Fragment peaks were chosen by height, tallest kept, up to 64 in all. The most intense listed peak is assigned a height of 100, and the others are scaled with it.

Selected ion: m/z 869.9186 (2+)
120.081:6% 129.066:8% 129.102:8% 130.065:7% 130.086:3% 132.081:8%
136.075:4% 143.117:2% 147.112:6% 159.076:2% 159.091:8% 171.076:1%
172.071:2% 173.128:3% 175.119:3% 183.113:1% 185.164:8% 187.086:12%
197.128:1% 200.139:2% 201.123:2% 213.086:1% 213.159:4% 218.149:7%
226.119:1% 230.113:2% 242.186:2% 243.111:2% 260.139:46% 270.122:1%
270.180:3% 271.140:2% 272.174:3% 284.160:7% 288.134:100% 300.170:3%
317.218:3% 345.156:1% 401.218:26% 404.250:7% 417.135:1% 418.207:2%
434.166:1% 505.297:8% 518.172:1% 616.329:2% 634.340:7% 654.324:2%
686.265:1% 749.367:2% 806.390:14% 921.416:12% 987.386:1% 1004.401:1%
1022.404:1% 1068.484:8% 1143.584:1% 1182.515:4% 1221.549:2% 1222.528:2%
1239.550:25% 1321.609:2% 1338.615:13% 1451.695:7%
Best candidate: TWLVGNFDGDETSVAK
How sure: secure
Formula: C77H115N19O27 | Calculated monoisotopic mass: 1737.8210 Da | Precursor error: +1.0 ppm | Backbone bonds with an ion: 14 of 15 | Precursor neutral mass: 1737.823 Da | Residues whose order the peaks leave open: T1-W2
Matched peaks:
120.08: F immonium
129.10: y1-H2O
130.09: y1-NH3
147.11: y1
159.09: W immonium
172.07: int(GN)
185.16: int(LV-CO)
200.14: y2-H2O
201.12: y2-NH3
213.16: int(LV)
218.15: y2
260.14: a2
270.12: b2-H2O
270.18: int(LVG)
271.14: int(VGN)
272.17: int(WL-CO)
288.13: b2
300.17: int(WL)
317.22: y3
401.22: b3
404.25: y4
418.21: int(VGNF)
434.17: int(GNFD)
505.30: y5
616.33: y6-H2O
634.34: y6
654.32: b6-NH3
749.37: y7
806.39: y8
921.42: y9
1068.48: y10
1182.52: y11
1222.53: y12-NH3
1239.55: y12
1338.62: y13
1451.70: y14

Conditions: Biological source: Phaeodactylum tricornutum. Sample conditions: material: cells. The peptides result from digestion with trypsin. Mass spectrometer: Q Exactive Plus.